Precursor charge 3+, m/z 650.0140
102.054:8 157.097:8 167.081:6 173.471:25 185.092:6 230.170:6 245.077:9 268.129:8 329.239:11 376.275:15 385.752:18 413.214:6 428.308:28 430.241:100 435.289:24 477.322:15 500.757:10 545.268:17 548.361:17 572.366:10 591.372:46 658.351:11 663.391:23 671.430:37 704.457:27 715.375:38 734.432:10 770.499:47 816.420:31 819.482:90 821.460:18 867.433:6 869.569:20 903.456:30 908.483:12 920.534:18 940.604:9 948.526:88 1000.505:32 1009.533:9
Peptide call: (+229.16)-VVYLDEPSTGLDPASR
Confidence: confident, 99%
Elemental formula: C83[13C]4H139N20[15N]O29 | Theoretical neutral mass: 1947.0152 Da | Stretches of unproven order: P13-R16
Explained peaks:
430.24: y(4)
819.48: b(5)
948.53: b(6)
591.37: b(3)
715.38: y(7)
1000.51: y(10)
816.42: y(8)
903.46: y(9)
428.31: b(2)
704.46: b(4)
920.53: a(6)
545.27: y(5)
658.35: y(6)
329.24: b(1)
500.76: y(10)(2+)
245.08: internal-DE
157.10: internal-PS-CO
102.05: immonium E
167.08: internal-PS-H2O
185.09: internal-PS
230.17: intact tag
413.21: y(4)-NH3
Probably co-isolated: (+229.16)-GVSVVVVATSSADATK(+229.16) (3+), giving y(1) 376.28, y(2) 477.32, y(3) 548.36, y(4) 663.39, b(5) 671.43, b(6) 770.50, y(6) 821.46, b(7) 869.57, b(8) 940.60, y(8) 1009.53

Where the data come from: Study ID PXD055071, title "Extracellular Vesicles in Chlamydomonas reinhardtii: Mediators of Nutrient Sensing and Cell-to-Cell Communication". This sample is of Chlamydomonas reinhardtii origin. Experimental condition: material: extracellular vesicles from culture medium. The proteins had been digested by trypsin. The peptide ions were fragmented by HCD; the mass spectrometer was Orbitrap Fusion.